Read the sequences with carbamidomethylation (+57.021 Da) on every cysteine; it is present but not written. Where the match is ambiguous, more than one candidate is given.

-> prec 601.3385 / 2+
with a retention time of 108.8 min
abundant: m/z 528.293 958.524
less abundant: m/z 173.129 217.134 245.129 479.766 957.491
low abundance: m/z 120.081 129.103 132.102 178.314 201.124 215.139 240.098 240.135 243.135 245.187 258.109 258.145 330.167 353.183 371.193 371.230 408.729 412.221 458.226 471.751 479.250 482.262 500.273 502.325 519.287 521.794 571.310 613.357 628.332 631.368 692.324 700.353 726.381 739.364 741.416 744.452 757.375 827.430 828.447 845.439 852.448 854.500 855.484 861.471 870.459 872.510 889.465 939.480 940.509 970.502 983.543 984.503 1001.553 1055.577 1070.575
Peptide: SIEQLEKELL, 0.99
PTMs: none; Error: +1.9 ppm; Protein: Glycerol-3-phosphate dehydrogenase [NAD(+)], cytoplasmic (GPD1, P21695)
Ion assignments: 132.102 = y1; 173.129 = a2; 201.124 = b2; 245.187 = y2; 330.167 = b3; 353.183 = int. IEQ-H2O; 371.193 = int. IEQ; 371.230 = int. LEK; 458.226 = b4; 479.250 = b8++; 500.273 = int. LEKE; 502.325 = y4; 571.310 = b5; 613.357 = y5-H2O; 631.368 = y5; 700.353 = b6; 744.452 = y6; 828.447 = b7; 854.500 = y7-H2O; 855.484 = y7-NH3; 872.510 = y7; 939.480 = b8-H2O; 957.491 = b8; 983.543 = y8-H2O; 1001.553 = y8; 1070.575 = b9

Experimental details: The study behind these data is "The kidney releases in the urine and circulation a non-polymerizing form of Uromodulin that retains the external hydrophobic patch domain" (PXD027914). Sample species: Homo sapiens. Conditions of this sample: method: Orbitrap Fusion Lumos, chymotrypsin digest, EThcD. Enzymatic digestion was performed using chymotrypsin. MS2 fragmentation method: HCD.